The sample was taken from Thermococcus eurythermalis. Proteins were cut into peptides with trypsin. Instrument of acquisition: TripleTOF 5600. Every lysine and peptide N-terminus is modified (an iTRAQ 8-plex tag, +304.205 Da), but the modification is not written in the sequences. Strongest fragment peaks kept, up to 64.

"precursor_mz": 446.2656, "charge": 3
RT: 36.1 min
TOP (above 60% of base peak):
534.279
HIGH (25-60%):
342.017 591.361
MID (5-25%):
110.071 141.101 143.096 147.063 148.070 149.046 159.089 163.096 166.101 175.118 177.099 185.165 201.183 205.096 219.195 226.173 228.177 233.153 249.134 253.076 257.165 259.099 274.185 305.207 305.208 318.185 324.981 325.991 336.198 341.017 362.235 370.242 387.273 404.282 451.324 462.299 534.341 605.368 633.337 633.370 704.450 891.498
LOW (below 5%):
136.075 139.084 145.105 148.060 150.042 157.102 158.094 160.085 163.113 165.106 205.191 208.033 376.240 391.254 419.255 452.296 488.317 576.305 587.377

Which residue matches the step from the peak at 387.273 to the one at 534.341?
Difference 147.068, in line with phenylalanine (F) (residue mass 147.068).

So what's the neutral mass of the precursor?
By the relation M = (m/z − 1.00728) × 3, M is 1335.775 Da.

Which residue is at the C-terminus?
Arginine (R).

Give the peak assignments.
{"175.118": "y(1) +R", "274.185": "y(2) +V", "387.273": "y(3) +L", "534.341": "y(4) +F", "591.361": "y(5) +G", "704.450": "y(6) +I", "362.235": "b(1) +G", "419.255": "b(2) +G", "534.279": "b(3) +D", "158.094": "y(1)-NH3", "257.165": "y(2)-NH3", "370.242": "y(3)-NH3", "391.254": "a(2)"}

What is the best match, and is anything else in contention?
GGDVIGFLVR (confidence 99%)